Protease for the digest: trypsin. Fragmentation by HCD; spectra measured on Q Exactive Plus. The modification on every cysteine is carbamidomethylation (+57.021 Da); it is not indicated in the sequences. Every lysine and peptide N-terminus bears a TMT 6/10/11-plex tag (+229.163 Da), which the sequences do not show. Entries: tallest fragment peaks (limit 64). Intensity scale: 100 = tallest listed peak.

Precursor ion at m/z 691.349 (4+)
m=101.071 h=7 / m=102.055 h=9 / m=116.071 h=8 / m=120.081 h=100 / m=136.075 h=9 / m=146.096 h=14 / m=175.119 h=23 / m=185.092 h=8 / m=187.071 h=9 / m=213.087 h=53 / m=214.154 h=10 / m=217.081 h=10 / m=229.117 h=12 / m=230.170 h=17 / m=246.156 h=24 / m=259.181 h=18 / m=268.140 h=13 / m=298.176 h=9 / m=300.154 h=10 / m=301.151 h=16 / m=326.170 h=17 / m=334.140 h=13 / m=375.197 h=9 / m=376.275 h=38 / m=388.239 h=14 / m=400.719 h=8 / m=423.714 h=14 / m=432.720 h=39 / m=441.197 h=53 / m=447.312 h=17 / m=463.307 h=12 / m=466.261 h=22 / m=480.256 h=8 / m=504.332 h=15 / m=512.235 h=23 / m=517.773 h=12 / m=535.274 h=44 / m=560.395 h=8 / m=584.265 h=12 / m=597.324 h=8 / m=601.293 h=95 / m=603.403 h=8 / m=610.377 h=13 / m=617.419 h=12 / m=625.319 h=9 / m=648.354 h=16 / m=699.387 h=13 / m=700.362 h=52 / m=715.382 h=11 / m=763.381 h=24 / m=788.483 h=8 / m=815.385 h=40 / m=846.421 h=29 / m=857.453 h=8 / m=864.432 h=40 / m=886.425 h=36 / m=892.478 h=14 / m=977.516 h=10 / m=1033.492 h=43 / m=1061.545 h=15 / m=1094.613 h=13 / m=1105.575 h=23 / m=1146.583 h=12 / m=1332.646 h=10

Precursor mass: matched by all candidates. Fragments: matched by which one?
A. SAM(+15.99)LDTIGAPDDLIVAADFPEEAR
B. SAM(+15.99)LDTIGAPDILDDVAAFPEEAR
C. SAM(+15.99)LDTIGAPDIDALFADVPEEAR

C; SAM(+15.99)LDTIGAPDIDALFADVPEEAR. In terms of matched b and y ions, the counts are 12 for A, 13 for B and 18 for C.

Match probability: 0.99
What each peak is:
immonium E 102.055
immonium F 120.081
y1 175.119
int. PD-CO 185.092
int. DA 187.071
int. PD 213.087
int. DT 217.081
int. LD 229.117
tag ion 230.170
y2 246.156
int. IDA 300.154
y5++ 301.151
int. PDI 326.170
int. FAD 334.140
y3 375.197
b2 388.239
int. PDID 441.197
int. PDIDA 512.235
b3 535.274
y5-NH3 584.265
y5 601.293
int. PDIDAL 625.319
b4 648.354
b5-CH4SO 699.387
y6 700.362
b5 763.381
y7 815.385
b6-H2O 846.421
b6 864.432
y8 886.425
b7 977.516
y9 1033.492
b9 1105.575
y10 1146.583
y12 1332.646